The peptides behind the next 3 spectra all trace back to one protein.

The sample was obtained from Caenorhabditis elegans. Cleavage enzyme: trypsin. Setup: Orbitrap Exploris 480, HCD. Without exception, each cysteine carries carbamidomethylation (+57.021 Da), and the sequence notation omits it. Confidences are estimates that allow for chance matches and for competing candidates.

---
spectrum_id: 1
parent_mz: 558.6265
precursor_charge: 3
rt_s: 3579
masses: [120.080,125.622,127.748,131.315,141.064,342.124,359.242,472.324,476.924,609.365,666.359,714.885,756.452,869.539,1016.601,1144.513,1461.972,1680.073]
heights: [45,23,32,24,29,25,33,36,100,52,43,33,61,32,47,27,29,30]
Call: ASSPDEAFIFHLLAR
Confidence: 99%
Peaks accounted for:
* 359.24 = y3
* 472.32 = y4
* 756.45 = y6
* 869.54 = y7
* 1016.60 = y8
* 666.36 = y11^2
* 714.89 = y12^2
* 476.92 = y12^3
* 141.06 = b2-H2O
* 120.08 = Imm-F

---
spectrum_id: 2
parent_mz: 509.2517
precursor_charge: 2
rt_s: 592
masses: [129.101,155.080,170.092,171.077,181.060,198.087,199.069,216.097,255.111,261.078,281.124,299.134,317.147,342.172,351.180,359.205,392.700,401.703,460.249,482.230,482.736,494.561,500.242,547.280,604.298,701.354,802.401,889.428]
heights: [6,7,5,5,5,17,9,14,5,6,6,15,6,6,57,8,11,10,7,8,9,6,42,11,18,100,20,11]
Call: QSTPGSTPSR
Confidence: 99%
Peaks accounted for:
* 359.21 = y3
* 460.25 = y4
* 547.28 = y5
* 604.30 = y6
* 701.35 = y7
* 351.18 = y7^2
* 802.40 = y8
* 401.70 = y8^2
* 889.43 = y9
* 216.10 = b2
* 317.15 = b3
* 342.17 = y3-NH3
* 392.70 = y8-H2O^2
* 198.09 = b2-H2O
* 199.07 = b2-NH3
* 299.13 = b3-H2O
* 500.24 = prec-H2O^2
* 155.08 = int PG

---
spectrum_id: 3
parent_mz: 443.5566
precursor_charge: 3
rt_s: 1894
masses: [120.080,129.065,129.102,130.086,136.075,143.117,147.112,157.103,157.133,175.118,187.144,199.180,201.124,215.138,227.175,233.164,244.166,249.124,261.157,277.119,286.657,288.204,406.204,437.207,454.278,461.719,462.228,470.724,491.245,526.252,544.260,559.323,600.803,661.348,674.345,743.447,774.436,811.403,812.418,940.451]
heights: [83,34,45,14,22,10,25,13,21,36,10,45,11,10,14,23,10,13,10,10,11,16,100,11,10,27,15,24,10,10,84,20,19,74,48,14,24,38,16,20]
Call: GALFEHDDGVIR
Confidence: 99%
Peaks accounted for:
* 175.12 = y1
* 288.20 = y2
* 559.32 = y5
* 674.35 = y6
* 811.40 = y7
* 406.20 = y7^2
* 940.45 = y8
* 470.72 = y8^2
* 544.26 = y9^2
* 600.80 = y10^2
* 129.07 = b2
* 461.72 = y8-H2O^2
* 233.16 = int LF-CO
* 249.12 = int FE-CO
* 261.16 = int LF
* 277.12 = int FE
* 120.08 = Imm-F

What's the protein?
Cell division cycle protein 27 homolog (mat-1, Q9N593).

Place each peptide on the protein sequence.
GALFEHDDGVIR (113-124), QSTPGSTPSR (262-271), ASSPDEAFIFHLLAR (725-739).

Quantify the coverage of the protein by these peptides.
37 of the 788 residues, or 5%.